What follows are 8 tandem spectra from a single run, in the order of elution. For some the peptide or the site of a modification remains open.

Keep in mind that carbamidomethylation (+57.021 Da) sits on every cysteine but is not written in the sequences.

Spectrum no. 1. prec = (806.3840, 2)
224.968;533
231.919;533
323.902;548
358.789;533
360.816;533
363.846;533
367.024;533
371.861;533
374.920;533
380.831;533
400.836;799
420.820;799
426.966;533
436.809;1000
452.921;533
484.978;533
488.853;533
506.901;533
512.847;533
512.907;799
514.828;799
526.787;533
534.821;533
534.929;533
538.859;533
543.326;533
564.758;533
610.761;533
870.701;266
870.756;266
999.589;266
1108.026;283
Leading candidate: no reliable match

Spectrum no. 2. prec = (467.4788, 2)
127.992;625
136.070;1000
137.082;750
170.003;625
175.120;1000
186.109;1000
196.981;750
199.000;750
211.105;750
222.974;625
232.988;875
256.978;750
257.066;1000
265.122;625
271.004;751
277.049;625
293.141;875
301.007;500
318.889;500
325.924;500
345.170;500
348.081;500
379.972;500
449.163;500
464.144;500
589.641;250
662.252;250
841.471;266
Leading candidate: no reliable match

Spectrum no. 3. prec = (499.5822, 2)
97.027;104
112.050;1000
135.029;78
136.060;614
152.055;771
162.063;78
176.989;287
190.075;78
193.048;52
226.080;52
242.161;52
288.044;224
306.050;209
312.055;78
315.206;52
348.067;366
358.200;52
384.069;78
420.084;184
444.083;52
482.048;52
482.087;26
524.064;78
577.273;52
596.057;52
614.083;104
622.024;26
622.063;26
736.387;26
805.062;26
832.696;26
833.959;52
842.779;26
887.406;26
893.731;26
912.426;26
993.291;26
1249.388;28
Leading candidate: unidentified

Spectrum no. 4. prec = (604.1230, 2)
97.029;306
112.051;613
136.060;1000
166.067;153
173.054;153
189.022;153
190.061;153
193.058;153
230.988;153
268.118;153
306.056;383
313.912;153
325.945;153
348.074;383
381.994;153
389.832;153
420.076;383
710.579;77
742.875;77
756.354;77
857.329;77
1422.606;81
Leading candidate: unidentified

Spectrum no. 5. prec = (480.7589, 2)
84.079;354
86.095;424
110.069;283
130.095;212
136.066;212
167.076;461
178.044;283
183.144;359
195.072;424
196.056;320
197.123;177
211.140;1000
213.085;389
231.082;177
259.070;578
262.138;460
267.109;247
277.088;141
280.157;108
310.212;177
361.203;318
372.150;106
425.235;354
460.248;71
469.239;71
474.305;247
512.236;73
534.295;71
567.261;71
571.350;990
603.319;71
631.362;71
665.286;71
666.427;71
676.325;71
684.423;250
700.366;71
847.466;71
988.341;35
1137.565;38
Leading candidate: EM(+15.99)LPLVDK (90%)
Assignments:
262.138 → y2
361.203 → y3
474.305 → y4
571.350 → y5
684.423 → y6
277.088 → b2
666.427 → y6-H2O
213.085 → b2-CH4SO
259.070 → b2-H2O
372.150 → b3-H2O
310.212 → internal-PLV
425.235 → internal-PLVD
84.079 → Imm-K-NH3
86.095 → Imm-L/I

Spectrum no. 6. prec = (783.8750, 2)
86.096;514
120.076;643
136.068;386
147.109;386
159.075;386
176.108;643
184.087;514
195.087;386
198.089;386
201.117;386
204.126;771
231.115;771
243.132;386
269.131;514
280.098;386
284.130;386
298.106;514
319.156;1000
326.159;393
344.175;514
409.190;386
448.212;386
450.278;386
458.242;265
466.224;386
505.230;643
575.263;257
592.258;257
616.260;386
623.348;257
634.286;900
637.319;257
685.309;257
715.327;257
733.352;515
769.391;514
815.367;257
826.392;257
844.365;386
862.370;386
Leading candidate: LSGPVSTMMACLDGK (65%)
Assignments:
147.109 → y1
319.156 → y3
592.258 → y5
201.117 → b2
575.263 → y5-NH3
505.230 → y9-NH3^2+
86.096 → Imm-L/I

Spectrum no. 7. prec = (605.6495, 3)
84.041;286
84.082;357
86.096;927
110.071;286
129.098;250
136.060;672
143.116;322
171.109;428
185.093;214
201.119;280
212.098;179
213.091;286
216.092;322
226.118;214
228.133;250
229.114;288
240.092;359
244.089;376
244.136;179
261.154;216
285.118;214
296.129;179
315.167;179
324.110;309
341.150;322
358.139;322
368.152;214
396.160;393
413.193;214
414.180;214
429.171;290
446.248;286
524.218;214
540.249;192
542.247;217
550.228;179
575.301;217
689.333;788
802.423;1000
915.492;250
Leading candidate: GLVEQTNSALLNENANK (55%) / GLVEQTNASLLNENANK (35%)
The evidence is split between these peptides.
Assignments, assuming the first:
261.154 → y2
446.248 → y4
575.301 → y5
689.333 → y6
802.423 → y7
915.492 → y8
171.109 → b2
244.136 → y2-NH3
315.167 → y3-NH3
143.116 → a2
358.139 → internal-NEN
84.082 → Imm-K-NH3
86.096 → Imm-L/I

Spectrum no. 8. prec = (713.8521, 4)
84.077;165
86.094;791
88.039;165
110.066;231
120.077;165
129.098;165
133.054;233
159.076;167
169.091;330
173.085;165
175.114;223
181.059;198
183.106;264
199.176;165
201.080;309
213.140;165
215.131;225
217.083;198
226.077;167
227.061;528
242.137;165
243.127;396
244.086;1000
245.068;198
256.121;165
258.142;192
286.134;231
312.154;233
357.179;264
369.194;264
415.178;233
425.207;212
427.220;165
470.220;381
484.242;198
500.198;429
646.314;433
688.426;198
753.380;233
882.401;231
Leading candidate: unknown

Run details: Phosphoproteomic-style LC-MS/MS runs of what is probably Klebsiella pneumoniae, with peptides enriched by hydroxy acid-modified metal oxide chromatography (HAMMOC). Runs include enriched samples, a precipitate fraction and a magA-labelled sample set, each in duplicate. The protein sample was treated with trypsin for digestion.